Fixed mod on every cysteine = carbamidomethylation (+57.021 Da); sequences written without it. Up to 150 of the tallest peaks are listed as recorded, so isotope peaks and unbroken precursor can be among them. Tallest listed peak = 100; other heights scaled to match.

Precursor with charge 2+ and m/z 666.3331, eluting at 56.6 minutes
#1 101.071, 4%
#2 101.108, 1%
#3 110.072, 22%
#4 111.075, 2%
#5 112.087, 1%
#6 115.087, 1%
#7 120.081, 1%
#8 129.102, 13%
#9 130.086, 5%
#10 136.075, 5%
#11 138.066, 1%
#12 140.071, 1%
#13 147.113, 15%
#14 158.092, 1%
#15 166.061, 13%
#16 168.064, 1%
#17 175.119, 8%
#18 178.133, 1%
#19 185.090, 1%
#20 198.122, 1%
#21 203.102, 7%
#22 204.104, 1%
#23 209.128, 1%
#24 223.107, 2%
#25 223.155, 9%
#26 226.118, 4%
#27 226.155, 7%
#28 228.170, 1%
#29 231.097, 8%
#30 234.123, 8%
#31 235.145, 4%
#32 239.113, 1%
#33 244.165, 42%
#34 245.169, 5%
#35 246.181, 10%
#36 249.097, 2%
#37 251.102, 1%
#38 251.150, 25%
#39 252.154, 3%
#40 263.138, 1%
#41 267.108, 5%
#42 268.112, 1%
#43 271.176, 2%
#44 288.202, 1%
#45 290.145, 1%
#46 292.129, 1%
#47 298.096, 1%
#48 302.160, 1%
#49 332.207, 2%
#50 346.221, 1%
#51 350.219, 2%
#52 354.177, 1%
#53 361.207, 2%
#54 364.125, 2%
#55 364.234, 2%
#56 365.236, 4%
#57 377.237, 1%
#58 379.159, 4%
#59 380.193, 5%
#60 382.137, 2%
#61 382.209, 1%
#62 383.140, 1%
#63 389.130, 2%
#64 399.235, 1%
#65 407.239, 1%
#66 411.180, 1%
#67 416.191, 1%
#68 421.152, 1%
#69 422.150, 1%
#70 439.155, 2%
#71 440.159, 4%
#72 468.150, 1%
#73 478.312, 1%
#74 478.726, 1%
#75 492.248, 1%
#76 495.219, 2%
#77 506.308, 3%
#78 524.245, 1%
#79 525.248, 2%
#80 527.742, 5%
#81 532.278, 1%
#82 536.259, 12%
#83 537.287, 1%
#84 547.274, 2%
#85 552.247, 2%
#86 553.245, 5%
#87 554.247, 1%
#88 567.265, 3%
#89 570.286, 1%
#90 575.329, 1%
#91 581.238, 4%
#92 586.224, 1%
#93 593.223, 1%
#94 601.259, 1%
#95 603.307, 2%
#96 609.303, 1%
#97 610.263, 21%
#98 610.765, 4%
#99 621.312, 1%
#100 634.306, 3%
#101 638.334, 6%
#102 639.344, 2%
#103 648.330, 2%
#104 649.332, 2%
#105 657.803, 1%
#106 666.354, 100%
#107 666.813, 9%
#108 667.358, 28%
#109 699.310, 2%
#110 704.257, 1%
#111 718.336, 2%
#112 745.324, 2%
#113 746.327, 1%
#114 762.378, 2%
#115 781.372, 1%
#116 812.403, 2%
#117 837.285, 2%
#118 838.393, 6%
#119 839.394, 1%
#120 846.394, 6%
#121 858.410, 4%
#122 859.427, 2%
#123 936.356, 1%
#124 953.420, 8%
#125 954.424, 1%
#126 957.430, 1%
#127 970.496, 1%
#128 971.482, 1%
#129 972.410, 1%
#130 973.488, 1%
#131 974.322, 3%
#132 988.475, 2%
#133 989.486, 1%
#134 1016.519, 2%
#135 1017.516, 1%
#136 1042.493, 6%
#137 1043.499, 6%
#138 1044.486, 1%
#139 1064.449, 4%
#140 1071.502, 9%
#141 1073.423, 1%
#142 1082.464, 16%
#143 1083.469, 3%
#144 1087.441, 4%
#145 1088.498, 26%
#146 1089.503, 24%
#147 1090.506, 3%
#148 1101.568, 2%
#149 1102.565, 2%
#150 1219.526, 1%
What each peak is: 101.108 -> Imm-K, 112.087 -> Imm-R-NH3, 120.081 -> Imm-F, 129.102 -> y1-H2O, 130.086 -> y1-NH3, 147.113 -> y1, 203.102 -> a2, 204.104 -> a2 isotope, 226.155 -> y2-H2O, 231.097 -> b2, 244.165 -> y2, 245.169 -> y2 isotope, 478.726 -> b8-NH3^2, 570.286 -> y5, 762.378 -> b6, 859.427 -> b7, 988.475 -> y8, 989.486 -> y8 isotope, 1088.498 -> b9, 1089.503 -> b9 isotope, 1090.506 -> b9 2nd isotope, 1101.568 -> y9, 1102.565 -> y9 isotope
Putative IDs:
  TEIS(+27.99)FRPNDPK [80%]
  none of these [20%]

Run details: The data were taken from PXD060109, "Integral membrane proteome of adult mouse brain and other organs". The biological material was derived from Mus musculus. Digestion was done with trypsin.